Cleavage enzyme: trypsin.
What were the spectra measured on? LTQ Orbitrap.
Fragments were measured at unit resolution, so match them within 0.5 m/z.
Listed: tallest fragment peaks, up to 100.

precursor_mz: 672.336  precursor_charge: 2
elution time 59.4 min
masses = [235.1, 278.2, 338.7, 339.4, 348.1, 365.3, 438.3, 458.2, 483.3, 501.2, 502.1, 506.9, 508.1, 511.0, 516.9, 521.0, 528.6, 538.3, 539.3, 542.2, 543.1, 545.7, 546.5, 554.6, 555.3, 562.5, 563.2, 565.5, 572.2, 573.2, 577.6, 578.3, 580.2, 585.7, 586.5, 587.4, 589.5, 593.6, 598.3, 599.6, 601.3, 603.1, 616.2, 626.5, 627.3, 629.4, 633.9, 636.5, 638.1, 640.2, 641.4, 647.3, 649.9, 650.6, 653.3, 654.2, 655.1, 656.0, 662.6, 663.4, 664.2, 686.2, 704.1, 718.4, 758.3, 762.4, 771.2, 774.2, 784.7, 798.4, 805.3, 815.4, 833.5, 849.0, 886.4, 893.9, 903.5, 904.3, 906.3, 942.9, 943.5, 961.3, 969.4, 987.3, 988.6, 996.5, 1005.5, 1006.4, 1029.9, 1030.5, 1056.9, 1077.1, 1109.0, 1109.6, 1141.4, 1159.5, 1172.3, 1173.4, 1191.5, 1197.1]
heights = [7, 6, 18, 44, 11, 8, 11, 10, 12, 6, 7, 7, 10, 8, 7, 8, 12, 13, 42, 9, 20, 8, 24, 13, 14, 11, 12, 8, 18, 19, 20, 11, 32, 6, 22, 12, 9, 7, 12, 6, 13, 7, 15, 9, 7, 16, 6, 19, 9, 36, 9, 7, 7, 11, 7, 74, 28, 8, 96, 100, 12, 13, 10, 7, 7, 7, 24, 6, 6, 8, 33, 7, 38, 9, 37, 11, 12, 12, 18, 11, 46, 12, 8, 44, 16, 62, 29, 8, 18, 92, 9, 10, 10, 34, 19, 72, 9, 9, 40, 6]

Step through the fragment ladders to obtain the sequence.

Precursor record: m/z 672.336 | charge 2+ | neutral mass 1342.657 Da.

For the y series, read from the C-terminus and start from water plus a proton (19.018):
y2 339.4: +320.4 = perhaps C(+57.02) + C(+57.02)
y3 438.3: +98.9 = V
y4 539.3: +101.0 = T
y5 640.2: +100.9 = T
y7 886.4: +246.2 = a gap (could be D + M, or F + V, or M(+15.99) + V, in either order)
y8 943.5: +57.1 = G
y9 1030.5: +87.0 = S
y10 1159.5: +129.0 = E
The gap from the last y ion to the whole peptide (MH+) is 184.2, which corresponds to a gap (could be A + L/I, or P + S, in either order)

b series, N-terminal residue first, counted from a proton (1.007):
b? 458.2: +457.2 = a gap (residues unknown)
b? 573.2: +115.0 = D
b? 805.3: +232.1 = a gap (could be M + T, in either order)
b? 906.3: +101.0 = T
b? 1005.5: +99.2 = V
b? 1191.5: +186.0 = W
Difference between MH+ less water and the last b ion: 134.2 = a gap (residues unknown)

Between the cleavages of b 573.2 and y 640.2, by the precursor mass: 131.3 = M

These singly charged ions give only part of the sequence: [gap 184.2]ESGDMTTVW[gap 134.2].

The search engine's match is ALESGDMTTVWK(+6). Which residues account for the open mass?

Gap 184.2 -> AL (184.121)
Gap 134.2 -> K(+6) (134.115)
Whole peptide: calculated 1342.653 Da, measured 1342.657.

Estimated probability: 99%
Ion assignments: 339.4 [y2] | 438.3 [y3] | 458.2 [b5] | 539.3 [y4] | 555.3 [b6-H2O] | 573.2 [b6] | 580.2 [y10^2] | 640.2 [y5] | 641.4 [y5 iso1] | 663.4 [p-H2O^2] | 805.3 [b8] | 886.4 [y7] | 906.3 [b9] | 943.5 [y8] | 1005.5 [b10] | 1006.4 [b10 iso1] | 1030.5 [y9] | 1159.5 [y10] | 1191.5 [b11]